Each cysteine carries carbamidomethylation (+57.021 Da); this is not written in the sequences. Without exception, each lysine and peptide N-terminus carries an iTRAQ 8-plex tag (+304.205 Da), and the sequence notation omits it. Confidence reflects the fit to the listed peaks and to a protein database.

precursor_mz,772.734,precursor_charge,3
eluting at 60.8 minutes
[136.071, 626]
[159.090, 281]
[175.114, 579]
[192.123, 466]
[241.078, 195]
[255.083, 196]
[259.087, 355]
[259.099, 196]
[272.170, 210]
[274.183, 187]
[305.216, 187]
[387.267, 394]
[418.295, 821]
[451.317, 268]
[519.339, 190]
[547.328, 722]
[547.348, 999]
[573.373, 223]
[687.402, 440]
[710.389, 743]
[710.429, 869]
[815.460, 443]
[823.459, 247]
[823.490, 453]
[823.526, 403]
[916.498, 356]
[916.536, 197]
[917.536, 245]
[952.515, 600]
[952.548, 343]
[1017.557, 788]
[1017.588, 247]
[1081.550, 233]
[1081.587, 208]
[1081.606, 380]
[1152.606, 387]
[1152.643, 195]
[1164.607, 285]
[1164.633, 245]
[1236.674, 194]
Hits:
* LEYLEEAFTTQNWIVR | 99%
Modified residues: only the fixed ones
Formula: C100[13C]7H162N25[15N]O31
Intensity explained: 49%
Backbone bonds with an ion: 13 of 15
Organism: Arachis hypogaea
Order taken from the database: N12-W13, V15-R16
Interpreted peaks:
m/z 159.090: imm W
m/z 274.183: y2
m/z 387.267: y3
m/z 418.295: b1
m/z 519.339: a2
m/z 547.348: b2
m/z 687.402: y5
m/z 710.389: b3
m/z 815.460: y6
m/z 823.490: b4
m/z 916.498: y7
m/z 952.515: b5
m/z 1017.557: y8
m/z 1081.587: b6
m/z 1152.606: b7
m/z 1164.607: y9

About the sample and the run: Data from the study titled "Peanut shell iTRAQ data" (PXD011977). The sample originates from Arachis hypogaea. The sample: run type: fraction series; material: shell; extract: high-pH reversed-phase peptide fraction; itraq channels: mixed treatment conditions. The sample was digested using trypsin. Instrument: TripleTOF 5600.